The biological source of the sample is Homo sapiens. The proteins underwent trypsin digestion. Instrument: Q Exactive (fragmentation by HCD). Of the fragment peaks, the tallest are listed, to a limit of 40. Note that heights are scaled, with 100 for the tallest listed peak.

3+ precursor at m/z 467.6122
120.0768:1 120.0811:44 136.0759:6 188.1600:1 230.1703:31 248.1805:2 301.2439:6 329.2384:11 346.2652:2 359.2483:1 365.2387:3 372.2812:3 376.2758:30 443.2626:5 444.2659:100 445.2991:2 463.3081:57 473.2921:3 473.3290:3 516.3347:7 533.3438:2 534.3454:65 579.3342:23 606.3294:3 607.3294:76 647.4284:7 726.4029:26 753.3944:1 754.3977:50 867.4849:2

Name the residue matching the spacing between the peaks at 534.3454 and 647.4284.
The gap comes to 113.0830. The residue that fits is leucine or isoleucine (L/I), residue mass 113.0841.

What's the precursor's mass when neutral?
Taking the proton mass 1.00728 off the m/z and then multiplying by 3 gives 1399.815 Da.

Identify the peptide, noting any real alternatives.
(tmt)-VDYFIASK(tmt) (0.99)

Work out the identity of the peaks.
- 120.0811: F immonium
- 136.0759: Y immonium
- 230.1703: tag ion
- 301.2439: a1
- 329.2384: b1
- 359.2483: y1-NH3
- 376.2758: y1
- 444.2659: b2
- 445.2991: y2-H2O
- 463.3081: y2
- 516.3347: y3-H2O
- 534.3454: y3
- 579.3342: a3
- 607.3294: b3
- 647.4284: y4
- 726.4029: a4
- 754.3977: b4
- 867.4849: b5